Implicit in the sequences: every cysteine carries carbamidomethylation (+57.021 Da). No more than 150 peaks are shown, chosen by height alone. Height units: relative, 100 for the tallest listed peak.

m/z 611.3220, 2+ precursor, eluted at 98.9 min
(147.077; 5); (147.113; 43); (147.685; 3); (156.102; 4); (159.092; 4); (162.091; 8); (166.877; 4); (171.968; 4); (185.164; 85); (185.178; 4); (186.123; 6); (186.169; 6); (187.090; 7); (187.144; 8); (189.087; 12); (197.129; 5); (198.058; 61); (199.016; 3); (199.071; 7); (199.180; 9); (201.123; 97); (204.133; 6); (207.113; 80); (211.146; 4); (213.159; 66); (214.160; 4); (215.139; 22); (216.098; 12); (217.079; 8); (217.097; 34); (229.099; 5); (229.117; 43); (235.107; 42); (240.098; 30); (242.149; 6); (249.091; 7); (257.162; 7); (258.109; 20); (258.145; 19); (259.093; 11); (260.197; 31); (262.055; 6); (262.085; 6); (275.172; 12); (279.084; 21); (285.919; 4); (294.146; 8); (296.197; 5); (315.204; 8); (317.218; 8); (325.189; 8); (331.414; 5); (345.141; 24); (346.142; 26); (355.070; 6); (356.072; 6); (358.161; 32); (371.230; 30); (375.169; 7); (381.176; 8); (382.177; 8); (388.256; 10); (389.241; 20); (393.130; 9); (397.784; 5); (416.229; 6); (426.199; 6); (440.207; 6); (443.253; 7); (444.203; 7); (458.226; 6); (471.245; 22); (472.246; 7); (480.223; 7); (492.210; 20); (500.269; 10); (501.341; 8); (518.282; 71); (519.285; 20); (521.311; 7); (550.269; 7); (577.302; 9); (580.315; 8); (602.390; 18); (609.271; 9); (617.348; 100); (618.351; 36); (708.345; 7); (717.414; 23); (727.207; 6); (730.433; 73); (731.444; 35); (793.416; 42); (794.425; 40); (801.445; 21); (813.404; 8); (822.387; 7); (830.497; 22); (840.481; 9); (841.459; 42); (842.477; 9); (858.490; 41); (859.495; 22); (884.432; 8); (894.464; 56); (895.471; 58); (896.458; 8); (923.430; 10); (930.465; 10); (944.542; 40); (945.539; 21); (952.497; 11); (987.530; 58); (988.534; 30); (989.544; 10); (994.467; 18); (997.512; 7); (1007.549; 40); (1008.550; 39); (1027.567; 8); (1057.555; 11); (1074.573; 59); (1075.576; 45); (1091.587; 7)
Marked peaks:
* 147.113 = y1
* 207.113 = a2
* 217.097 = b2-H2O
* 235.107 = b2
* 260.197 = y2
* 345.141 = int SEQ
* 346.142 = b3-H2O
* 358.161 = int VEE
* 371.230 = y3-H2O
* 389.241 = y3
* 458.226 = int SEQI
* 471.245 = int IVEE
* 472.246 = int IVEE M+1
* 492.210 = b4
* 500.269 = y4-H2O
* 518.282 = y4
* 519.285 = y4 M+1
* 617.348 = y5
* 618.351 = y5 M+1
* 730.433 = y6
* 840.481 = y7-H2O
* 841.459 = y7-NH3
* 858.490 = y7
* 859.495 = y7 M+1
* 987.530 = y8
* 988.534 = y8 M+1
* 989.544 = y8 M+2
* 1074.573 = y9
* 1075.576 = y9 M+1
Match: FSEQIVEELK (confidence 99%)
Calculated mass: 1220.6289 Da; Bonds covered: 9 of 9; From protein: Acriflavin resistance protein (B9G79_14055, A0A1Z3NAZ1); Location: 691-700; Observed mass: 1220.629 Da
Probably co-isolated: VLITGSQGFLGK, 2+, precursor 610.36. Ions: y2 204.133, b2 213.159, y3 317.218, y5 521.311, y8 793.416, y9 894.464, y10 1007.549

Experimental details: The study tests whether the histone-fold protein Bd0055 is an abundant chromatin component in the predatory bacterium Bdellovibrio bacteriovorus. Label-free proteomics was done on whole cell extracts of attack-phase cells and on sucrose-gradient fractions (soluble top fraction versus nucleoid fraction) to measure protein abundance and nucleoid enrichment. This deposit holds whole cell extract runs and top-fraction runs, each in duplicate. The sample: organism: Bdellovibrio bacteriovorus; material: cells; extract: whole cell extract; method: Q Exactive, HCD, 120 min gradient. Digestion: trypsin. Which fragmentation method? HCD.